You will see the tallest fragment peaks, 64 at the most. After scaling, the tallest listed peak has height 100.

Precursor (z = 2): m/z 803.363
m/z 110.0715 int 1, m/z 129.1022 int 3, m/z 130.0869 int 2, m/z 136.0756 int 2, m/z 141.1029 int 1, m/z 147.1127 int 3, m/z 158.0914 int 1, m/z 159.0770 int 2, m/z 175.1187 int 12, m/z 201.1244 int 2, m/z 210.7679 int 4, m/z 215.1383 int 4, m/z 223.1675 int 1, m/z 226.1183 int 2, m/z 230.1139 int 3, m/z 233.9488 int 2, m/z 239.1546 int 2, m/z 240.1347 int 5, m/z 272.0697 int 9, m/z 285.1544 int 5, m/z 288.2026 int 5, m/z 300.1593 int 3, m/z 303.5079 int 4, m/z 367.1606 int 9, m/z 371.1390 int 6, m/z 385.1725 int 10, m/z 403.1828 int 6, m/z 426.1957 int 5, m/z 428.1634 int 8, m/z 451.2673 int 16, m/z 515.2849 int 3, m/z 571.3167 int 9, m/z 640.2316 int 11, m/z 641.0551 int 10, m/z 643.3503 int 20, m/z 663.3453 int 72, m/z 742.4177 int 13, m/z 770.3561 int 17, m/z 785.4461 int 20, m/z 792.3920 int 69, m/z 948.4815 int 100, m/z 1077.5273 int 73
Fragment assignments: y8 (948.48), y9 (1077.53), y5 (663.35), y6 (792.39), y3 (451.27), y1 (175.12), b6-H2O (640.23), b2 (272.07), b4 (428.16), b3 (371.14), y2 (288.20), imm. Y (136.08), int(GT) (159.08), y1-NH3 (158.09)
Peptide call: [Gln->pyro-Glu]-QC[Carbamidomethyl]VGTEGVEPDYIR [0.99]
Modifications: cyclisation to pyroglutamate on the N-terminus and carbamidomethylation on C2
Matched intensity: 69%
Backbone bonds with an ion: 10 of 13
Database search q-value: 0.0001
Source protein: Uncharacterized protein (CHLRE_12g494100v5, A0A2K3D1T9)
Taxon: Chlamydomonas reinhardtii
Order not fixed by the main ion series: Q1-C2, G7-V8, P10-D11

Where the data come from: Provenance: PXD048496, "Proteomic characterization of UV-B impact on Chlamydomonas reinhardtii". This one is from Chlamydomonas reinhardtii. Sample conditions: material: cells, membrane-enriched pellet; treatment: control (UV-B blocked); time: 16 h; medium: High Salt Medium. The sample was digested using trypsin. Spectrometer: Q Exactive HF.